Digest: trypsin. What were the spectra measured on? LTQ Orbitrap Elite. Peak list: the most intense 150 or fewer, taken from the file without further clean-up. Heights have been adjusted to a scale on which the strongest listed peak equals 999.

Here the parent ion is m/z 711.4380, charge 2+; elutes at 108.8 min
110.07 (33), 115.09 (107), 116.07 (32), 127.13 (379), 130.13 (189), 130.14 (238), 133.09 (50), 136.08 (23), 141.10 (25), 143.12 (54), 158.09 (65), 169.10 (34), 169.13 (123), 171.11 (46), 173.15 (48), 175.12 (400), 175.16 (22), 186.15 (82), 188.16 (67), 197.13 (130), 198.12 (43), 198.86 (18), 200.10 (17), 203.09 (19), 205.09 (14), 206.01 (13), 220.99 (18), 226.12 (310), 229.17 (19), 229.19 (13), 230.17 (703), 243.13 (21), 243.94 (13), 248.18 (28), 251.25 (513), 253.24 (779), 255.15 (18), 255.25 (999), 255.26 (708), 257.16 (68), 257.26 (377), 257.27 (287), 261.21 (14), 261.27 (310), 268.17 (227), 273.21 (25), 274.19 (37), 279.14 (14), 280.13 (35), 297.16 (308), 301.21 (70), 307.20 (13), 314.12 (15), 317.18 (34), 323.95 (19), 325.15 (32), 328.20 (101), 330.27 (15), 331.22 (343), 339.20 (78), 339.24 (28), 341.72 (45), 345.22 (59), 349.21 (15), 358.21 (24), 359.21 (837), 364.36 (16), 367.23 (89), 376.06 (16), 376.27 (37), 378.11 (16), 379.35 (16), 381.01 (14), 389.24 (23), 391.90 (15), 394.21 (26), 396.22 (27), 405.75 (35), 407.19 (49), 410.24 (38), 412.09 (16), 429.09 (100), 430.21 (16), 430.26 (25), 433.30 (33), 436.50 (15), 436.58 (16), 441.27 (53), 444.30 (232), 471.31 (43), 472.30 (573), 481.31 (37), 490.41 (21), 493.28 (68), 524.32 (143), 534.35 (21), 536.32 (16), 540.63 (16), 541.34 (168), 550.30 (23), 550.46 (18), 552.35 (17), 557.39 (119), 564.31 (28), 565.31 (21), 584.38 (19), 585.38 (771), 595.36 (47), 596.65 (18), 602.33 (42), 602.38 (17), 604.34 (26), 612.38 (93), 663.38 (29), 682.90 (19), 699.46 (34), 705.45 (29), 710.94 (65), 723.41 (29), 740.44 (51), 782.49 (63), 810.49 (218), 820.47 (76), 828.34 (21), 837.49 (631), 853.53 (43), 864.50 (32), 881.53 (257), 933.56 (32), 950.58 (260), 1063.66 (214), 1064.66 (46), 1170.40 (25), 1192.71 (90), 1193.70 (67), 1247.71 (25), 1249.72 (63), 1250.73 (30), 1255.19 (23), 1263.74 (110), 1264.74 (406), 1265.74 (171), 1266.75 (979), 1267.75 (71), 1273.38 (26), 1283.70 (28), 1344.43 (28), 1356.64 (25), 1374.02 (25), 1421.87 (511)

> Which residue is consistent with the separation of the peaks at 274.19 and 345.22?
The distance between the peaks is 71.03, which fits the residue mass of alanine (A), 71.04.

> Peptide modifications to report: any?
Modified: yes (a TMT 6/10/11-plex tag on the N-terminus).

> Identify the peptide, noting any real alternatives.
(+229.16)-EILPQAPVAVR
Confidence: 0.99

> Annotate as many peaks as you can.
175.12: y1 | 274.19: y2 | 345.22: y3 | 541.34: y5 | 612.38: y6 | 740.44: y7 | 837.49: y8 | 950.58: y9 | 1063.66: y10 | 359.21: b1 | 472.30: b2 | 585.38: b3 | 810.49: b5 | 881.53: b6 | 158.09: y1-NH3 | 257.16: y2-NH3 | 328.20: y3-NH3 | 524.32: y5-NH3 | 595.36: y6-NH3 | 723.41: y7-NH3 | 820.47: y8-NH3 | 933.56: y9-NH3 | 864.50: b6-NH3 | 331.22: a1 | 444.30: a2 | 557.39: a3 | 782.49: a5 | 853.53: a6 | 1421.87: precursor | 268.17: int(APV) | 297.16: int(PQA) | 339.20: int(LPQ) | 367.23: int(PVAV) | 394.21: int(PQAP) | 396.22: int(QAPV) | 410.24: int(LPQA) | 493.28: int(PQAPV) | 564.31: int(PQAPVA) | 230.17: intact tag | 127.13: tag reporter | 130.13: tag reporter | 130.14: tag reporter | 565.31: int(PQAPVA) 13C | 1064.66: y10 13C

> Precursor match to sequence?
The calculated m/z comes out at 711.4375, for an error of +0.7 ppm.